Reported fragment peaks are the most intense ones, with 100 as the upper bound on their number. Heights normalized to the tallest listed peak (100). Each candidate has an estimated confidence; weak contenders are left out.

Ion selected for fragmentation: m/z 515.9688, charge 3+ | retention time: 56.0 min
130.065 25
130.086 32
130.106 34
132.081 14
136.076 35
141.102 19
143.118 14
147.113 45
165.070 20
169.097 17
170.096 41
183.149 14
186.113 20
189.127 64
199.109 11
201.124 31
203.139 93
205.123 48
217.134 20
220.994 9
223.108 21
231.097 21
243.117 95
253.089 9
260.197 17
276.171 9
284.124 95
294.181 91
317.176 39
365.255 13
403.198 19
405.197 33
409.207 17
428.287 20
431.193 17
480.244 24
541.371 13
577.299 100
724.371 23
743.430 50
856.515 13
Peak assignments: 147.113 is y1 +K, 294.181 is y2 +F, 409.207 is y3 +D, 480.244 is y4 +A, 577.299 is y5 +P, 428.287 is b4, 541.371 is b5 +L, 743.430 is b7 +SD, 856.515 is b8 +L, 130.086 is y1-NH3, 276.171 is y2-H2O, 284.124 is internal PAD, 431.193 is internal PADF
Putative IDs:
1. KVSLLSDLLPADFK (99%)
Mods: none
Molecular formula: C72H120N16O21
Calculated monoisotopic mass: 1544.8814 Da
Bond coverage: 9 of 13
Measured neutral mass: 1544.885 Da
Peptide ends: one end was not made by the enzyme

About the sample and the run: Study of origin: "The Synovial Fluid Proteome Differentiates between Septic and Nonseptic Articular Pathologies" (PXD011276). Sample from Equus caballus. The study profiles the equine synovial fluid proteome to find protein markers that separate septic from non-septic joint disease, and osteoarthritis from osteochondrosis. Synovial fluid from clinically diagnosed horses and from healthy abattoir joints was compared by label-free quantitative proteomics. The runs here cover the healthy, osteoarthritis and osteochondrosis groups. Experimental condition: material: synovial fluid; health: osteoarthritis; extract: ProteoMiner low-abundance protein enrichment, on-bead tryptic digest. Protease: trypsin. The instrument in this experiment was Q Exactive.